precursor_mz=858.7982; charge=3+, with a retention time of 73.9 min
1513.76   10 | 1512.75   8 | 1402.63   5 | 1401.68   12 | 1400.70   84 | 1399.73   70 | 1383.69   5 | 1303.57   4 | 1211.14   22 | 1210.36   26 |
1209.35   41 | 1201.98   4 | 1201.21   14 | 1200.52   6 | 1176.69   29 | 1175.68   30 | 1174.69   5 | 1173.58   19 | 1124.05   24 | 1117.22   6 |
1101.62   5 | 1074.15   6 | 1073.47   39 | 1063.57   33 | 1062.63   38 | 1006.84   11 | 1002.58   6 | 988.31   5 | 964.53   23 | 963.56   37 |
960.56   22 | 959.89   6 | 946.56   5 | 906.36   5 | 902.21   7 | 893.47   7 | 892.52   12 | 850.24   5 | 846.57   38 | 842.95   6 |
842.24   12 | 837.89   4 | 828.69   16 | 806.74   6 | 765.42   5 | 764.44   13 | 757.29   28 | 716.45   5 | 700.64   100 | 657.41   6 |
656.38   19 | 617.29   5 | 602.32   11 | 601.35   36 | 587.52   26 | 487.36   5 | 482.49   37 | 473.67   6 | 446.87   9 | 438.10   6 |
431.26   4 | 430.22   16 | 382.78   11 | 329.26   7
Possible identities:
  [TMT6plex]-VGTNYQAVIPEC[Carbamidomethyl]K[TMT6plex]PESPAR - confident
Modifications: a TMT 6/10/11-plex tag on the N-terminus, carbamidomethylation on C12 and a TMT 6/10/11-plex tag on K13
Chemical formula: C107[13C]8H186N28[15N]2O34S
Precursor mass error: +1.9 ppm
Explained intensity: 60%
Bond coverage: 12 of 18
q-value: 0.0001
Taxon: Homo sapiens
Precursor neutral mass: 2573.373 Da
Stretches of unproven order: G2-T3, P10-E11, C12-K13, P14-E15, S16-A18
Matched peaks: 329.26 (b1+); 382.78 (b5++); 430.22 (y4+); 431.26 (y4+ M+1); 446.87 (b6++); 482.49 (b7++); 487.36 (b3+); 587.52 (y8++); 601.35 (b4+); 602.32 (b4+ M+1); 656.38 (y6+); 657.41 (y6+ M+1); 700.64 (y10++); 757.29 (y11++); 764.44 (b5+); 765.42 (b5+ M+1); 806.74 (y12++); 842.24 (y13++); 892.52 (b6+); 893.47 (b6+ M+1); 946.56 (b7-NH3+); 959.89 (b13++); 963.56 (b7+); 964.53 (b7+ M+1); 1062.63 (b8+); 1073.47 (b15++); 1124.05 (y18++); 1173.58 (y8+); 1174.69 (y8+ M+1); 1175.68 (b9+); 1200.52 (b18++); 1383.69 (b11-H2O+); 1399.73 (y10+); 1512.75 (y11+)

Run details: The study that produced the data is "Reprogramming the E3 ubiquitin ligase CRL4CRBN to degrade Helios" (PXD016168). Taxon: Homo sapiens. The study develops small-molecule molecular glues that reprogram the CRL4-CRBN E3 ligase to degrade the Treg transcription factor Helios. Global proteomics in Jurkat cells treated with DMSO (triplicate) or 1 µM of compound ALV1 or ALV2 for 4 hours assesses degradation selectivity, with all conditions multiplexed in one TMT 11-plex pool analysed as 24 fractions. Peptides were generated by digestion with trypsin. How were the spectra acquired? On Orbitrap Fusion Lumos, using CID. Low-resolution MS/MS; allow 0.5 m/z on fragment masses.